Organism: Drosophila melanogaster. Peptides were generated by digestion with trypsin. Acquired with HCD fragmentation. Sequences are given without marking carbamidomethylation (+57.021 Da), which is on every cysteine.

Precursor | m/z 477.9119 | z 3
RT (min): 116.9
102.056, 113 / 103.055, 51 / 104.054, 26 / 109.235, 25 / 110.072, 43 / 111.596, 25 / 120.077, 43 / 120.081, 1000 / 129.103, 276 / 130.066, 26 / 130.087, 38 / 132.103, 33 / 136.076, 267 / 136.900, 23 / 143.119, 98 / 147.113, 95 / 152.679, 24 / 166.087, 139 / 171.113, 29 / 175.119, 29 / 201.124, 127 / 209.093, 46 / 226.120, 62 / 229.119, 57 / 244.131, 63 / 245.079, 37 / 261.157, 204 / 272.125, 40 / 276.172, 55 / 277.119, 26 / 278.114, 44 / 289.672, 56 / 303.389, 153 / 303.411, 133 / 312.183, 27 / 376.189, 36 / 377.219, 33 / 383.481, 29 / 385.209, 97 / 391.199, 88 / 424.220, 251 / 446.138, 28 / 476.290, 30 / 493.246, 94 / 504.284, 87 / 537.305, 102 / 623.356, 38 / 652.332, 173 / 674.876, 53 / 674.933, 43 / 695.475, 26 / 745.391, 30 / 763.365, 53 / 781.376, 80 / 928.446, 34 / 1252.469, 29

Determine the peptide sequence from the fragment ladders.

A precursor at m/z 477.9119 with charge 3+ means a neutral mass of 1430.714 Da.

Series: y; read from: C-terminus; start: water plus a proton (19.018):
y1 147.113: +128.095 = K
y2 261.157: +114.044 = N
y3 424.220: +163.063 = Y
y4 537.305: +113.085 = L/I
y5 652.332: +115.027 = D
y6 781.376: +129.044 = E
y7 928.446: +147.070 = F
MH+ exceeds the last y ion by 503.28, corresponding to a gap (residues unknown)

Stepping through the b ions from the N-terminus, beginning from a proton (1.007):
b2 276.172: +275.165 = maybe F + K; order not shown
b3 391.199: +115.027 = D
b4 504.284: +113.085 = L/I

Sequence with mass gaps: [gap 275.165]DLFEDLYNK. Read L as L or I.

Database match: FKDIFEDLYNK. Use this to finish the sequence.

Gap 275.165 -> FK (275.163)
The whole peptide comes to 1430.708 Da, against 1430.714 measured.

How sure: almost certain
Fragment annotation:
147.113 y1+
261.157 y2+
424.220 y3+
537.305 y4+
652.332 y5+
781.376 y6+
928.446 y7+
276.172 b2+
391.199 b3+
504.284 b4+
129.103 y1-H2O+
130.087 y1-NH3+
244.131 y2-NH3+
763.365 b6-NH3+
476.290 a4+
201.124 internal DI-CO
229.119 internal DI
245.079 internal ED
277.119 internal FE
278.114 internal YN
376.189 internal DIF
102.056 imm. E
120.081 imm. F
136.076 imm. Y